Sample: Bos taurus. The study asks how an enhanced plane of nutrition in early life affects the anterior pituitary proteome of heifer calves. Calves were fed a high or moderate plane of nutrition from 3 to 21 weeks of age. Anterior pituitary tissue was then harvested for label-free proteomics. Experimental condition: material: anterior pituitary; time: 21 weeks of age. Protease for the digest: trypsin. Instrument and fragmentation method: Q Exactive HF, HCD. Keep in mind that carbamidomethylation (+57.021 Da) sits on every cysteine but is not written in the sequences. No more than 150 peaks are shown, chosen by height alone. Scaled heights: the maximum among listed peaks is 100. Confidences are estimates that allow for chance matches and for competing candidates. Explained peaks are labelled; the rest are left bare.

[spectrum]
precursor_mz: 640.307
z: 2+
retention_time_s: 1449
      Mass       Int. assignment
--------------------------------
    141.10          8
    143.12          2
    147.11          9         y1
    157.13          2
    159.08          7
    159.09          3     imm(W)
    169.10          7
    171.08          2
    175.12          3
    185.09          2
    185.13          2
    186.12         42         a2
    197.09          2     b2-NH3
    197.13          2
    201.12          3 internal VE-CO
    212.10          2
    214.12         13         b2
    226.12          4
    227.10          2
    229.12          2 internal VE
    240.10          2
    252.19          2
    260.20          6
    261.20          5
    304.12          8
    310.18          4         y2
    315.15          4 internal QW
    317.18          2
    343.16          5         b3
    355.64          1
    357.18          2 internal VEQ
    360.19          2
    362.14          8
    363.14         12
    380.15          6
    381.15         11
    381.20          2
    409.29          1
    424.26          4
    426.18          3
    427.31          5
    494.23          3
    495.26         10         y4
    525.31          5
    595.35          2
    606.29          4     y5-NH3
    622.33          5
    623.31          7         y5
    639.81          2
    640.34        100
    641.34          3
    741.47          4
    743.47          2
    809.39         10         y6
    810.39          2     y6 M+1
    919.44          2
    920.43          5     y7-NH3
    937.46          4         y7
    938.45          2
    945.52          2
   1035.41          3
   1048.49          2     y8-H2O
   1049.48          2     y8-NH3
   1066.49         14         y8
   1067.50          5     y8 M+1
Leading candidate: NVEQWQGQYK
Match confidence: 0.99
Modified residues: none | Calculated mass: 1278.5993 Da | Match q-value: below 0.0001 | Protein: Laminin subunit alpha-5 (LAMA5, A0A3Q1MA79) | Location: 2647-2656 | Protein's organism: Bos taurus | Measured neutral mass: 1278.599 Da